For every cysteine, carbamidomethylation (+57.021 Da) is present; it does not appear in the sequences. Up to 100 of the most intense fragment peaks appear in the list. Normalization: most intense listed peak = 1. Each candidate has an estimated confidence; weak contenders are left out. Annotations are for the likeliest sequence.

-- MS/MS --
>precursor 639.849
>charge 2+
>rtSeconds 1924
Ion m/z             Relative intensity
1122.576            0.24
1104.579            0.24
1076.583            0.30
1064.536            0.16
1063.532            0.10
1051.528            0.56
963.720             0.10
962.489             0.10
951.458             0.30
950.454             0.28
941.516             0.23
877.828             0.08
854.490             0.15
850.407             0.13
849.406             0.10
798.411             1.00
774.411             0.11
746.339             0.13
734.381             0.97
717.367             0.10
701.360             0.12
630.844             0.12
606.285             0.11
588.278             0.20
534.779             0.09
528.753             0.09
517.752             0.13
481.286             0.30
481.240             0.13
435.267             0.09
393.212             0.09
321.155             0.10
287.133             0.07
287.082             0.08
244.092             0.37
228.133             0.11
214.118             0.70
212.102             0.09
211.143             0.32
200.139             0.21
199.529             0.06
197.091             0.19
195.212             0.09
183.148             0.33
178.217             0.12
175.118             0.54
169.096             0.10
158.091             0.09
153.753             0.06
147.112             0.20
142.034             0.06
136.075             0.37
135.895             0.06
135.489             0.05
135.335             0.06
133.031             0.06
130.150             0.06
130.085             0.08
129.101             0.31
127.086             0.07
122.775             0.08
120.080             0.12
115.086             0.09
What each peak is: 798.41 y6, 1051.53 y8-NH3, 175.12 y1, 136.08 imm. Y, 183.15 a2, 211.14 b2, 481.29 b4, 1076.58 a9, 1104.58 b9, 941.52 b8, 588.28 y4, 854.49 b7, 630.84 precursor-H2O^2+, 701.36 y5, 321.16 y2-NH3, 534.78 y8^2+, 158.09 y1-NH3
First choice: (+26)-IANRPIYSYR (confidence 0.85); else anything else (confidence 0.15)
Modifications: an acetaldehyde adduct on the N-terminus | Calculated mass: 1277.6881 Da | Backbone bonds with an ion: 7 of 9 | Source protein: cytochrome-c oxidase (Fjoh_2537, A5FGW0) | Location: 228-237 | Protein's organism: Flavobacterium johnsoniae | Neutral mass: 1277.683 Da | Residues the ladder does not order: I1-A2, N3-R4

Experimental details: Species of origin: Flavobacterium johnsoniae UW101. Conditions of this sample: strain: UW101; extract: SDS-PAGE gel bands, trypsin digest. The protease used was trypsin. Note that the instrument was Orbitrap Fusion Lumos.